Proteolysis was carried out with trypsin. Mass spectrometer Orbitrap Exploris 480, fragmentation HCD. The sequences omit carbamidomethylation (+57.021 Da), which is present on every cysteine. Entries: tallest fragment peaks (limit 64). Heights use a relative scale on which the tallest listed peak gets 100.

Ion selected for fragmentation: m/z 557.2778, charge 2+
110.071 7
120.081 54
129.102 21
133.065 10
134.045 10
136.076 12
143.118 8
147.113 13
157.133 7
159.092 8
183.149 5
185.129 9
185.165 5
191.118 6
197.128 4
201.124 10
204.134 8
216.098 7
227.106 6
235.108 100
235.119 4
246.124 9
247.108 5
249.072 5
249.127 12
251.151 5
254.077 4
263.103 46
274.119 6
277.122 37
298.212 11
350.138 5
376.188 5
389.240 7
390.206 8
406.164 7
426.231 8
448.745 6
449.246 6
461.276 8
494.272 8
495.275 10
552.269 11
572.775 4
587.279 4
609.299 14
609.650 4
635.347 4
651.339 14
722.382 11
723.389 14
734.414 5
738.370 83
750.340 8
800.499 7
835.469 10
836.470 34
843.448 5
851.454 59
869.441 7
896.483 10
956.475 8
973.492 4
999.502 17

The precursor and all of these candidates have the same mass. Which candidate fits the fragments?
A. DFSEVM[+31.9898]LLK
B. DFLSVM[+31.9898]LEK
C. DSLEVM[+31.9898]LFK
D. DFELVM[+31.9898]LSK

Choice B (DFLSVM[+31.9898]LEK).

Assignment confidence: fairly confident
Labelled peaks: 120.081: Imm-F; 129.102: y1-H2O; 147.113: y1; 201.124: internal LS; 235.108: a2; 249.127: internal M[+31.9898]L-CO; 263.103: b2; 277.122: internal M[+31.9898]L; 350.138: internal SVM[+31.9898]; 376.188: b3; 389.240: y3; 406.164: internal M[+31.9898]LE; 426.231: y7^2+; 552.269: y4; 651.339: y5; 738.370: y6; 851.454: y7